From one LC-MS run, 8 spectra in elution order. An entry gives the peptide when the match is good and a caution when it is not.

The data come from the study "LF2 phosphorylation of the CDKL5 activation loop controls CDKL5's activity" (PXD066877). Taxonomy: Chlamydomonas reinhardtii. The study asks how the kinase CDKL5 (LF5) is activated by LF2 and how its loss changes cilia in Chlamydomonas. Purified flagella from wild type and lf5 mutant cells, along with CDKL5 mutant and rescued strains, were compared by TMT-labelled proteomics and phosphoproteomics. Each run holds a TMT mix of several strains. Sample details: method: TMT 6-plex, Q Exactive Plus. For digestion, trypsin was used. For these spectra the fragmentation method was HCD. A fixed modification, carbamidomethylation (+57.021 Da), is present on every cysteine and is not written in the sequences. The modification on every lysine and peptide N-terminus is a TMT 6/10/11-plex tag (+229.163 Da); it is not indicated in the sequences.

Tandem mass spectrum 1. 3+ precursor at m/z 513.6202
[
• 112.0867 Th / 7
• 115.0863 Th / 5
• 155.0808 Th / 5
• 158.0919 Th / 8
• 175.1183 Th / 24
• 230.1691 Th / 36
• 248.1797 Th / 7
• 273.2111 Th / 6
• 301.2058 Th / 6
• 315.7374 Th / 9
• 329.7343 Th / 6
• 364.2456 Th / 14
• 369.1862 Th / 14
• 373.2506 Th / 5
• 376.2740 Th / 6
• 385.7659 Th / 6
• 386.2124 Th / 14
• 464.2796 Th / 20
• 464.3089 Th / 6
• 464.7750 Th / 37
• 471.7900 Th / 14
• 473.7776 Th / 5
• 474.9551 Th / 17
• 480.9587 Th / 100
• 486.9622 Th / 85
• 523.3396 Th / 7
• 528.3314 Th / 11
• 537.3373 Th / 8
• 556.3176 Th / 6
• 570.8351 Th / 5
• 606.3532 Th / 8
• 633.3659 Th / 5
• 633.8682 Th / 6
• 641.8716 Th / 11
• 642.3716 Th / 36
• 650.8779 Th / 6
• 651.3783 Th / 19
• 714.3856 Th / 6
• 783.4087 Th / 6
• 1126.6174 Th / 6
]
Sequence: AKS[Phospho]ASGLPGGR
Confidence: 90%
Other possibilities: AKSAS[Phospho]GLPGGR [10%]
Chemical formula: C57[13C]8H114N17[15N]2O21P | Organism: Chlamydomonas reinhardtii
Fragment matches for the first candidate:
[
• 112.0867 Th / 7 (imm R-17)
• 115.0863 Th / 5 (?)
• 155.0808 Th / 5 (?)
• 158.0919 Th / 8 (y1-17)
• 175.1183 Th / 24 (y1)
• 230.1691 Th / 36 (whole tag)
• 248.1797 Th / 7 (?)
• 273.2111 Th / 6 (a1)
• 301.2058 Th / 6 (b1)
• 315.7374 Th / 9 (?)
• 329.7343 Th / 6 (b2^2+)
• 364.2456 Th / 14 (b3-98^2+)
• 369.1862 Th / 14 (y4-17)
• 373.2506 Th / 5 (?)
• 376.2740 Th / 6 (?)
• 385.7659 Th / 6 (?)
• 386.2124 Th / 14 (y4)
• 464.2796 Th / 20 (?)
• 464.3089 Th / 6 (?)
• 464.7750 Th / 37 (?)
• 471.7900 Th / 14 (b6-98^2+)
• 473.7776 Th / 5 (?)
• 474.9551 Th / 17 (?)
• 480.9587 Th / 100 (prec-98^3+)
• 486.9622 Th / 85 (?)
• 523.3396 Th / 7 (?)
• 528.3314 Th / 11 (b7-98^2+)
• 537.3373 Th / 8 (?)
• 556.3176 Th / 6 (y6)
• 570.8351 Th / 5 (y10-98^2+)
• 606.3532 Th / 8 (?)
• 633.3659 Th / 5 (?)
• 633.8682 Th / 6 (?)
• 641.8716 Th / 11 (?)
• 642.3716 Th / 36 (?)
• 650.8779 Th / 6 (?)
• 651.3783 Th / 19 (?)
• 714.3856 Th / 6 (y8)
• 783.4087 Th / 6 (y9-98)
• 1126.6174 Th / 6 (?)
]

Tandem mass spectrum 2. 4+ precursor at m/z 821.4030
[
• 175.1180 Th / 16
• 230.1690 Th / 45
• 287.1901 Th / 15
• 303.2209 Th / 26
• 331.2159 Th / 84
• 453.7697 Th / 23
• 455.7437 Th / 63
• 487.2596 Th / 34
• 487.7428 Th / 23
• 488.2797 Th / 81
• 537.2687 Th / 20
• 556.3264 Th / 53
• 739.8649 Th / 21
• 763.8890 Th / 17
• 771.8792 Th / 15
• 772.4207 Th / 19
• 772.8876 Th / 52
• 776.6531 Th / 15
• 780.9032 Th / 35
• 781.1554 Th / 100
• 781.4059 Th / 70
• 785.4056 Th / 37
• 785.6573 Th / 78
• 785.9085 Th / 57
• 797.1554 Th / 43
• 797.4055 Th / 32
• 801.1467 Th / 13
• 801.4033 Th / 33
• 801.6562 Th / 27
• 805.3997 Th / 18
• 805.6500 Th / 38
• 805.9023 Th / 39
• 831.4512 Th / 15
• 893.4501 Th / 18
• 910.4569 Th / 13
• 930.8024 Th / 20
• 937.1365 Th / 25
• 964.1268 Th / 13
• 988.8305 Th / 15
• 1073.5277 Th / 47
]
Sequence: TPGAPPRS[Phospho]PAGTAAAGAPASSPEPSM[Oxidation]RPGTGR
Confidence: 90%
Chemical formula: C131[13C]4H222N42[15N]O48PS | Organism: Chlamydomonas reinhardtii
Fragment matches:
[
• 175.1180 Th / 16 (y1)
• 230.1690 Th / 45 (whole tag)
• 287.1901 Th / 15 (?)
• 303.2209 Th / 26 (a1)
• 331.2159 Th / 84 (b1)
• 453.7697 Th / 23 (b7^2+)
• 455.7437 Th / 63 (y9-64^2+)
• 487.2596 Th / 34 (y5)
• 487.7428 Th / 23 (y9^2+)
• 488.2797 Th / 81 (b8-98^2+)
• 537.2687 Th / 20 (b8^2+)
• 556.3264 Th / 53 (b4)
• 739.8649 Th / 21 (?)
• 763.8890 Th / 17 (?)
• 771.8792 Th / 15 (?)
• 772.4207 Th / 19 (?)
• 772.8876 Th / 52 (?)
• 776.6531 Th / 15 (?)
• 780.9032 Th / 35 (?)
• 781.1554 Th / 100 (?)
• 781.4059 Th / 70 (?)
• 785.4056 Th / 37 (?)
• 785.6573 Th / 78 (?)
• 785.9085 Th / 57 (?)
• 797.1554 Th / 43 (?)
• 797.4055 Th / 32 (?)
• 801.1467 Th / 13 (?)
• 801.4033 Th / 33 (?)
• 801.6562 Th / 27 (?)
• 805.3997 Th / 18 (prec-64^4+)
• 805.6500 Th / 38 (prec-64^4+ isotope)
• 805.9023 Th / 39 (prec-64^4+ 2nd isotope)
• 831.4512 Th / 15 (?)
• 893.4501 Th / 18 (?)
• 910.4569 Th / 13 (b18-18^2+)
• 930.8024 Th / 20 (?)
• 937.1365 Th / 25 (?)
• 964.1268 Th / 13 (?)
• 988.8305 Th / 15 (?)
• 1073.5277 Th / 47 (b8)
]

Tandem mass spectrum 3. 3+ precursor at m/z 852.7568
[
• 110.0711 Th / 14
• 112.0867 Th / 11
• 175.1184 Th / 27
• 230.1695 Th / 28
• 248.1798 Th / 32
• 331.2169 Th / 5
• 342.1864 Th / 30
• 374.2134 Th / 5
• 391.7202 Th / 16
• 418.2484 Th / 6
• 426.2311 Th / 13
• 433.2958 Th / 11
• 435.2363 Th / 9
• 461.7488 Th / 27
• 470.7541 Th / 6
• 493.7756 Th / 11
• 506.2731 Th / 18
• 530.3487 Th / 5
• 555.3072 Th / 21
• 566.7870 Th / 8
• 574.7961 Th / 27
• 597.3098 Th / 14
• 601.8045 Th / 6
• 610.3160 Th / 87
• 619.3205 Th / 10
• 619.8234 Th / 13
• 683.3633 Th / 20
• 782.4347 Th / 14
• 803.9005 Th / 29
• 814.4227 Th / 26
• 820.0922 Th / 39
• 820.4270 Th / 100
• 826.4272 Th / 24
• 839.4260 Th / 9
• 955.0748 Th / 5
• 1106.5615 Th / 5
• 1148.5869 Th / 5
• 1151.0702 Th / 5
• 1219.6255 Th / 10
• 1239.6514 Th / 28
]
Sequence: TSHQVSAALDAPGPSGRPGS[Phospho]AQR
Confidence: 95%
Chemical formula: C100[13C]4H172N34[15N]O38P | Organism: Chlamydomonas reinhardtii
Fragment matches:
[
• 110.0711 Th / 14 (imm H)
• 112.0867 Th / 11 (imm R-17)
• 175.1184 Th / 27 (y1)
• 230.1695 Th / 28 (whole tag)
• 248.1798 Th / 32 (?)
• 331.2169 Th / 5 (b1)
• 342.1864 Th / 30 (b4^2+)
• 374.2134 Th / 5 (y3)
• 391.7202 Th / 16 (b5^2+)
• 418.2484 Th / 6 (b2)
• 426.2311 Th / 13 (b6-18^2+)
• 433.2958 Th / 11 (?)
• 435.2363 Th / 9 (b6^2+)
• 461.7488 Th / 27 (b7-18^2+)
• 470.7541 Th / 6 (b7^2+)
• 493.7756 Th / 11 (?)
• 506.2731 Th / 18 (b8^2+)
• 530.3487 Th / 5 (?)
• 555.3072 Th / 21 (b3)
• 566.7870 Th / 8 (?)
• 574.7961 Th / 27 (y12-98^2+)
• 597.3098 Th / 14 (y6-98)
• 601.8045 Th / 6 (?)
• 610.3160 Th / 87 (y13-98^2+)
• 619.3205 Th / 10 (?)
• 619.8234 Th / 13 (?)
• 683.3633 Th / 20 (b4)
• 782.4347 Th / 14 (b5)
• 803.9005 Th / 29 (?)
• 814.4227 Th / 26 (?)
• 820.0922 Th / 39 (prec-98^3+)
• 820.4270 Th / 100 (prec-98^3+ isotope)
• 826.4272 Th / 24 (?)
• 839.4260 Th / 9 (?)
• 955.0748 Th / 5 (?)
• 1106.5615 Th / 5 (?)
• 1148.5869 Th / 5 (y12-98)
• 1151.0702 Th / 5 (?)
• 1219.6255 Th / 10 (y13-98)
• 1239.6514 Th / 28 (b10)
]

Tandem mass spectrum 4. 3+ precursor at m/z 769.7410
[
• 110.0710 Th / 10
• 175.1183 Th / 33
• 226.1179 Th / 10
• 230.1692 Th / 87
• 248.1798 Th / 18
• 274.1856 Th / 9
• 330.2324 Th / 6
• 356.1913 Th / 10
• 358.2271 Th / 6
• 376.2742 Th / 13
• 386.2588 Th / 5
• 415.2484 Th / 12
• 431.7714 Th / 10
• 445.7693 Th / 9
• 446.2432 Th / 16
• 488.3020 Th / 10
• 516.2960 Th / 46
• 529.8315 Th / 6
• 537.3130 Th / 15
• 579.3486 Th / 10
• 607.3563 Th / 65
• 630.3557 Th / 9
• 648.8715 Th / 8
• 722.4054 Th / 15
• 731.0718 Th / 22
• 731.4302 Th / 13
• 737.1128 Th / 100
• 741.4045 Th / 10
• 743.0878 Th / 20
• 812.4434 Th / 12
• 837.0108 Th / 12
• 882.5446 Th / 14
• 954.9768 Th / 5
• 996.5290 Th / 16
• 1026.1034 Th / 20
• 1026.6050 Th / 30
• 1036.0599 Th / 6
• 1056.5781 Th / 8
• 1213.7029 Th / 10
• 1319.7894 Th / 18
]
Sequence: GAGTPQATT[Phospho]PKEVASPTR
Confidence: 95%
Chemical formula: C90[13C]8H166N25[15N]2O34P | Organism: Chlamydomonas reinhardtii
Fragment matches:
[
• 110.0710 Th / 10 (?)
• 175.1183 Th / 33 (y1)
• 226.1179 Th / 10 (?)
• 230.1692 Th / 87 (whole tag)
• 248.1798 Th / 18 (?)
• 274.1856 Th / 9 (?)
• 330.2324 Th / 6 (a2)
• 356.1913 Th / 10 (y3-17)
• 358.2271 Th / 6 (b2)
• 376.2742 Th / 13 (?)
• 386.2588 Th / 5 (?)
• 415.2484 Th / 12 (b3)
• 431.7714 Th / 10 (?)
• 445.7693 Th / 9 (?)
• 446.2432 Th / 16 (?)
• 488.3020 Th / 10 (a4)
• 516.2960 Th / 46 (b4)
• 529.8315 Th / 6 (?)
• 537.3130 Th / 15 (?)
• 579.3486 Th / 10 (?)
• 607.3563 Th / 65 (y9^2+)
• 630.3557 Th / 9 (y6)
• 648.8715 Th / 8 (y10-98^2+)
• 722.4054 Th / 15 (?)
• 731.0718 Th / 22 (?)
• 731.4302 Th / 13 (?)
• 737.1128 Th / 100 (?)
• 741.4045 Th / 10 (b6)
• 743.0878 Th / 20 (?)
• 812.4434 Th / 12 (b7)
• 837.0108 Th / 12 (?)
• 882.5446 Th / 14 (?)
• 954.9768 Th / 5 (?)
• 996.5290 Th / 16 (b9-98)
• 1026.1034 Th / 20 (?)
• 1026.6050 Th / 30 (?)
• 1036.0599 Th / 6 (?)
• 1056.5781 Th / 8 (?)
• 1213.7029 Th / 10 (y9)
• 1319.7894 Th / 18 (?)
]

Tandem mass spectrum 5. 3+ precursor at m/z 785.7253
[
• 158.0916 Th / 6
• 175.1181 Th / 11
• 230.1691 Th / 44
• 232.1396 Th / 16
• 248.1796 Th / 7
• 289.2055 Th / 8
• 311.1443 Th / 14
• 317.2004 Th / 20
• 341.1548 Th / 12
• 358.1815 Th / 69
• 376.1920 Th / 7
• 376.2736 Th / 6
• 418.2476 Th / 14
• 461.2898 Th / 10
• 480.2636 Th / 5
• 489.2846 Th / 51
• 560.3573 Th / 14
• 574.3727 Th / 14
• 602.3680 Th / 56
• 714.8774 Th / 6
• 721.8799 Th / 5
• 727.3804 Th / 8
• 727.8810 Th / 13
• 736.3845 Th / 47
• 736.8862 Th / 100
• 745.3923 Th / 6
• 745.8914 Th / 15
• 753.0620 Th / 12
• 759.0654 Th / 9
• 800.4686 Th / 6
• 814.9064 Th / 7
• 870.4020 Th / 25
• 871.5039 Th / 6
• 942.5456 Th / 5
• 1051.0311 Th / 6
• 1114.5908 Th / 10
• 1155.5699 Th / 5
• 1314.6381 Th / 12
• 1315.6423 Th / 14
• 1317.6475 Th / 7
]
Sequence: SYPESRPTTAPPDS[Phospho]PSK
Confidence: 80%
Other possibilities: other [20%]
Fragment matches:
[
• 158.0916 Th / 6 (?)
• 175.1181 Th / 11 (?)
• 230.1691 Th / 44 (whole tag)
• 232.1396 Th / 16 (?)
• 248.1796 Th / 7 (?)
• 289.2055 Th / 8 (a1)
• 311.1443 Th / 14 (?)
• 317.2004 Th / 20 (b1)
• 341.1548 Th / 12 (?)
• 358.1815 Th / 69 (?)
• 376.1920 Th / 7 (?)
• 376.2736 Th / 6 (y1)
• 418.2476 Th / 14 (?)
• 461.2898 Th / 10 (?)
• 480.2636 Th / 5 (b2)
• 489.2846 Th / 51 (?)
• 560.3573 Th / 14 (y3)
• 574.3727 Th / 14 (?)
• 602.3680 Th / 56 (?)
• 714.8774 Th / 6 (?)
• 721.8799 Th / 5 (?)
• 727.3804 Th / 8 (?)
• 727.8810 Th / 13 (?)
• 736.3845 Th / 47 (?)
• 736.8862 Th / 100 (?)
• 745.3923 Th / 6 (?)
• 745.8914 Th / 15 (?)
• 753.0620 Th / 12 (prec-98^3+)
• 759.0654 Th / 9 (?)
• 800.4686 Th / 6 (?)
• 814.9064 Th / 7 (b13^2+)
• 870.4020 Th / 25 (?)
• 871.5039 Th / 6 (?)
• 942.5456 Th / 5 (?)
• 1051.0311 Th / 6 (?)
• 1114.5908 Th / 10 (?)
• 1155.5699 Th / 5 (?)
• 1314.6381 Th / 12 (?)
• 1315.6423 Th / 14 (?)
• 1317.6475 Th / 7 (?)
]

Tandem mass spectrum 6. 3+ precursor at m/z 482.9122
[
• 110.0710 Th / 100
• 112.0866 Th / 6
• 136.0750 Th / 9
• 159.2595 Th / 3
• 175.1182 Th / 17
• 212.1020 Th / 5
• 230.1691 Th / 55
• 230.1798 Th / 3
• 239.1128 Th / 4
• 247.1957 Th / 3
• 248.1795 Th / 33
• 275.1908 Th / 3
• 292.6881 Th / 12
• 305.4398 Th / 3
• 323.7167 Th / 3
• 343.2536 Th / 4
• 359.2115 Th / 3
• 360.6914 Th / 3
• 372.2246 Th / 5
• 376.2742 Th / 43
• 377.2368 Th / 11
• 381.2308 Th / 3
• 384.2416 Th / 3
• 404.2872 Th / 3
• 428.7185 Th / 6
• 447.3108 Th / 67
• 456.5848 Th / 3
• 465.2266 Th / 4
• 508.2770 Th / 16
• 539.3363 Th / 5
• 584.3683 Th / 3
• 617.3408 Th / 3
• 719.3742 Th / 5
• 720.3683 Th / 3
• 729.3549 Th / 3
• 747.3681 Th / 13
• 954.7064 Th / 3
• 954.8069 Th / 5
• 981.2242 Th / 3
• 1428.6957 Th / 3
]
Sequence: FMSS[Phospho]THAK
Confidence: 50%
Other possibilities: FMSST[Phospho]HAK [25%]; FMS[Phospho]STHAK [20%]
Organism: Chlamydomonas reinhardtii
Fragment matches for the first candidate:
[
• 110.0710 Th / 100 (imm H)
• 112.0866 Th / 6 (?)
• 136.0750 Th / 9 (?)
• 159.2595 Th / 3 (?)
• 175.1182 Th / 17 (?)
• 212.1020 Th / 5 (?)
• 230.1691 Th / 55 (whole tag)
• 230.1798 Th / 3 (?)
• 239.1128 Th / 4 (internal TH)
• 247.1957 Th / 3 (?)
• 248.1795 Th / 33 (?)
• 275.1908 Th / 3 (?)
• 292.6881 Th / 12 (y3^2+)
• 305.4398 Th / 3 (?)
• 323.7167 Th / 3 (?)
• 343.2536 Th / 4 (?)
• 359.2115 Th / 3 (?)
• 360.6914 Th / 3 (?)
• 372.2246 Th / 5 (?)
• 376.2742 Th / 43 (y1)
• 377.2368 Th / 11 (b1)
• 381.2308 Th / 3 (?)
• 384.2416 Th / 3 (?)
• 404.2872 Th / 3 (?)
• 428.7185 Th / 6 (?)
• 447.3108 Th / 67 (y2)
• 456.5848 Th / 3 (?)
• 465.2266 Th / 4 (?)
• 508.2770 Th / 16 (b2)
• 539.3363 Th / 5 (?)
• 584.3683 Th / 3 (y3)
• 617.3408 Th / 3 (?)
• 719.3742 Th / 5 (?)
• 720.3683 Th / 3 (?)
• 729.3549 Th / 3 (?)
• 747.3681 Th / 13 (?)
• 954.7064 Th / 3 (?)
• 954.8069 Th / 5 (?)
• 981.2242 Th / 3 (?)
• 1428.6957 Th / 3 (?)
]

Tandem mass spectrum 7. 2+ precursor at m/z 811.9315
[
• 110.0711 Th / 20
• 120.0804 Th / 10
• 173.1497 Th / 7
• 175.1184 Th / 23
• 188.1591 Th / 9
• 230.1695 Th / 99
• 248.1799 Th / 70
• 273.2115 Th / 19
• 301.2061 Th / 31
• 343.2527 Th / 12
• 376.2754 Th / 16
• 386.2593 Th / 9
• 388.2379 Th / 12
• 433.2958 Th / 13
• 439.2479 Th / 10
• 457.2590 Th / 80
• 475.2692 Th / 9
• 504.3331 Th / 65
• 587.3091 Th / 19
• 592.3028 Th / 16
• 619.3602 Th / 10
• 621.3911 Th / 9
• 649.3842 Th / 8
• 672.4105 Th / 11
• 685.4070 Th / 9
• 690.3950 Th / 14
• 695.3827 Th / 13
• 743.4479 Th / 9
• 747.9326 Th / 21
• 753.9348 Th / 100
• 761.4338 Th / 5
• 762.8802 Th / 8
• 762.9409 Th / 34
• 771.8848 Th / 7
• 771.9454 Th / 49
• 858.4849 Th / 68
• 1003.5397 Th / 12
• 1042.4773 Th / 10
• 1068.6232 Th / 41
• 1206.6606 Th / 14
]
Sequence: ASS[Phospho]PLPAADAGK
Confidence: 99%
Chemical formula: C62[13C]8H118N15[15N]2O24P | Organism: Chlamydomonas reinhardtii
Fragment matches:
[
• 110.0711 Th / 20 (?)
• 120.0804 Th / 10 (?)
• 173.1497 Th / 7 (?)
• 175.1184 Th / 23 (?)
• 188.1591 Th / 9 (?)
• 230.1695 Th / 99 (whole tag)
• 248.1799 Th / 70 (?)
• 273.2115 Th / 19 (a1)
• 301.2061 Th / 31 (b1)
• 343.2527 Th / 12 (?)
• 376.2754 Th / 16 (y1)
• 386.2593 Th / 9 (?)
• 388.2379 Th / 12 (b2)
• 433.2958 Th / 13 (y2)
• 439.2479 Th / 10 (?)
• 457.2590 Th / 80 (b3-98)
• 475.2692 Th / 9 (?)
• 504.3331 Th / 65 (y3)
• 587.3091 Th / 19 (?)
• 592.3028 Th / 16 (?)
• 619.3602 Th / 10 (y4)
• 621.3911 Th / 9 (?)
• 649.3842 Th / 8 (?)
• 672.4105 Th / 11 (?)
• 685.4070 Th / 9 (?)
• 690.3950 Th / 14 (y5)
• 695.3827 Th / 13 (?)
• 743.4479 Th / 9 (?)
• 747.9326 Th / 21 (?)
• 753.9348 Th / 100 (?)
• 761.4338 Th / 5 (y6)
• 762.8802 Th / 8 (?)
• 762.9409 Th / 34 (prec-98^2+)
• 771.8848 Th / 7 (?)
• 771.9454 Th / 49 (?)
• 858.4849 Th / 68 (y7)
• 1003.5397 Th / 12 (?)
• 1042.4773 Th / 10 (?)
• 1068.6232 Th / 41 (y9)
• 1206.6606 Th / 14 (?)
]

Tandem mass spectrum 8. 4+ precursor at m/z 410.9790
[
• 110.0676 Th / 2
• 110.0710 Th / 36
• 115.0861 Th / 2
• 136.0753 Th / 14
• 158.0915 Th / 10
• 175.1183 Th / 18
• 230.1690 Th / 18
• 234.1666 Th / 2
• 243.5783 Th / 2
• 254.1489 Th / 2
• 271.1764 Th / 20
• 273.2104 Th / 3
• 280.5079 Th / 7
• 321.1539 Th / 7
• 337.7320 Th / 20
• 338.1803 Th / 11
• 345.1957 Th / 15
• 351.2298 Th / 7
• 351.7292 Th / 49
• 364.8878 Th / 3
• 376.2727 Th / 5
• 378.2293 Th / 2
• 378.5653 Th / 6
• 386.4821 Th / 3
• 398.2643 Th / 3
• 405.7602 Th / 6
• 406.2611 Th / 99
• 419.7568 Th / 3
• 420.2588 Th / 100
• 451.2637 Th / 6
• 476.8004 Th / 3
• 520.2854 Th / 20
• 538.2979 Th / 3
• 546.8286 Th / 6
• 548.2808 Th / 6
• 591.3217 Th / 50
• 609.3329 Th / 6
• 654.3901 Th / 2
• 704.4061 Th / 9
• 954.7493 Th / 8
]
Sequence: DKHLAS[Phospho]LYR
Confidence: 99%
Chemical formula: C65[13C]8H120N17[15N]2O21P | Organism: Chlamydomonas reinhardtii
Fragment matches:
[
• 110.0676 Th / 2 (?)
• 110.0710 Th / 36 (imm H)
• 115.0861 Th / 2 (?)
• 136.0753 Th / 14 (imm Y)
• 158.0915 Th / 10 (y1-17)
• 175.1183 Th / 18 (y1)
• 230.1690 Th / 18 (whole tag)
• 234.1666 Th / 2 (?)
• 243.5783 Th / 2 (?)
• 254.1489 Th / 2 (?)
• 271.1764 Th / 20 (?)
• 273.2104 Th / 3 (?)
• 280.5079 Th / 7 (b3^3+)
• 321.1539 Th / 7 (y2-17)
• 337.7320 Th / 20 (?)
• 338.1803 Th / 11 (y2)
• 345.1957 Th / 15 (b1)
• 351.2298 Th / 7 (?)
• 351.7292 Th / 49 (b2^2+)
• 364.8878 Th / 3 (?)
• 376.2727 Th / 5 (?)
• 378.2293 Th / 2 (?)
• 378.5653 Th / 6 (?)
• 386.4821 Th / 3 (prec-98^4+)
• 398.2643 Th / 3 (?)
• 405.7602 Th / 6 (?)
• 406.2611 Th / 99 (?)
• 419.7568 Th / 3 (?)
• 420.2588 Th / 100 (b3^2+)
• 451.2637 Th / 6 (y3)
• 476.8004 Th / 3 (b4^2+)
• 520.2854 Th / 20 (y4-98)
• 538.2979 Th / 3 (?)
• 546.8286 Th / 6 (b6-98^2+)
• 548.2808 Th / 6 (?)
• 591.3217 Th / 50 (y5-98)
• 609.3329 Th / 6 (?)
• 654.3901 Th / 2 (?)
• 704.4061 Th / 9 (y6-98)
• 954.7493 Th / 8 (?)
]